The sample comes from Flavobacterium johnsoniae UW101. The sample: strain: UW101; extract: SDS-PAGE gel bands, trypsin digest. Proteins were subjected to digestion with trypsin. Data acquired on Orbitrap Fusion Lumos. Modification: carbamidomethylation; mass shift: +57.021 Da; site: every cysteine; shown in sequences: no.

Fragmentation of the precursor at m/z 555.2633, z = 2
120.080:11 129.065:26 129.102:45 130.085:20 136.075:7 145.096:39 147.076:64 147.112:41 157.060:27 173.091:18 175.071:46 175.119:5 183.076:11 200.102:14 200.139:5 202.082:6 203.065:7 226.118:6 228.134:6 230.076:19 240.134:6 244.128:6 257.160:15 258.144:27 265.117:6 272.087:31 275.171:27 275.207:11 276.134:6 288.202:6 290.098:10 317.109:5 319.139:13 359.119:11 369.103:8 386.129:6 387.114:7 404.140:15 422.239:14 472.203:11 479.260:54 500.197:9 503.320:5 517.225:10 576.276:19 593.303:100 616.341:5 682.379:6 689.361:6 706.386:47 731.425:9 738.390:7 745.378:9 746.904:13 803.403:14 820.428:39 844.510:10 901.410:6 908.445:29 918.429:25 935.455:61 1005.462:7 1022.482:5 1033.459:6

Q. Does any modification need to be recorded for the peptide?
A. No, none.

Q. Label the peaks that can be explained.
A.
  120.080 immonium F
  129.102 y1-H2O
  130.085 y1-NH3
  147.076 a2
  147.112 y1
  157.060 b2-H2O
  175.071 b2
  200.139 int. NL-CO
  202.082 int. DN-CO
  203.065 int. SD
  228.134 int. NL
  230.076 int. DN
  257.160 y2-H2O
  258.144 y2-NH3
  272.087 b3-H2O
  275.171 y2
  276.134 int. FQ
  290.098 b3
  317.109 int. SDN
  319.139 int. NGF
  386.129 b4-H2O
  387.114 b4-NH3
  404.140 b4
  422.239 y3
  479.260 y4
  500.197 b5-NH3
  517.225 b5
  576.276 y5-NH3
  593.303 y5
  689.361 y6-NH3
  706.386 y6
  803.403 y7-NH3
  820.428 y7
  918.429 y8-NH3
  935.455 y8
  1005.462 y9-NH3
  1022.482 y9

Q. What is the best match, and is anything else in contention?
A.
#1 SSDNLNGFQK - 99%

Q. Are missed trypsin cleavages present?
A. Zero missed sites.

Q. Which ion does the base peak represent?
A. The ion y5 accounts for m/z 593.303: the last 5 residues (NGFQK), charge 1+.